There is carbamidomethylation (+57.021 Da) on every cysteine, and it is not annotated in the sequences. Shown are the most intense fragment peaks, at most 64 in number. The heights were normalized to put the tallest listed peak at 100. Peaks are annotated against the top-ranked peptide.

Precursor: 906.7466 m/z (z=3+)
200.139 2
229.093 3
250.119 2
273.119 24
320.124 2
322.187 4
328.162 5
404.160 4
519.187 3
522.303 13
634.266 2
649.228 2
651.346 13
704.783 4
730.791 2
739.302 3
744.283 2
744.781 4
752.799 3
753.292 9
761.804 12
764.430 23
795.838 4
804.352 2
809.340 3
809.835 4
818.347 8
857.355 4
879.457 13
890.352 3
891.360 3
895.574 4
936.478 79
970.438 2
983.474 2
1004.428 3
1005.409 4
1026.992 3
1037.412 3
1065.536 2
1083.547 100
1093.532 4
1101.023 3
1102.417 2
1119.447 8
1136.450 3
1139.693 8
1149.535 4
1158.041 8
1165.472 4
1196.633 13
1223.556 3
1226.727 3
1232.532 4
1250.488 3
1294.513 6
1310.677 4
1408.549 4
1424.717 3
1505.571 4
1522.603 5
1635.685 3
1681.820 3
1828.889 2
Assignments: int. NN 229.09, b3 273.12, int. FGD 320.12, y2 322.19, b4 404.16, b5 519.19, y4 522.30, b6-NH3 649.23, y5 651.35, b13++ 704.78, b14-H2O++ 752.80, b7 753.29, b14++ 761.80, y6 764.43, b15-H2O++ 809.34, b15-NH3++ 809.84, b15++ 818.35, y7 879.46, b8 890.35, b8 isotope 891.36, y8 936.48, y17++ 983.47, y18++ 1026.99, b9 1037.41, y9-H2O 1065.54, y9 1083.55, y20-NH3++ 1149.54, y20++ 1158.04, b11 1165.47, y10 1196.63, y21++ 1223.56, b12 1294.51, y11 1310.68, b13 1408.55, y12 1424.72, b14-NH3 1505.57, b14 1522.60, b15 1635.69, y15 1681.82, y16 1828.89
Proposed peptides:
1. TGNMN[+0.9840]FSHFGAENNLFGDLESLFR (prob. 95%)
Intensity explained: 83%; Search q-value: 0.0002; Neutral mass: 2717.218 Da

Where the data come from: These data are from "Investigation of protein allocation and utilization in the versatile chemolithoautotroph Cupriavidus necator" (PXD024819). The sample was obtained from Cupriavidus necator H16. Conditions of this sample: strain: H16 (DSM 428); genome: GCA_000009285.2; material: whole cells; setting: chemostat steady state; medium: minimal medium, ammonium limitation (fructose carbon source); dilution rate: 0.20 per hour. Cleaved with trypsin. The instrument in this experiment was Q Exactive HF; ions were fragmented by HCD.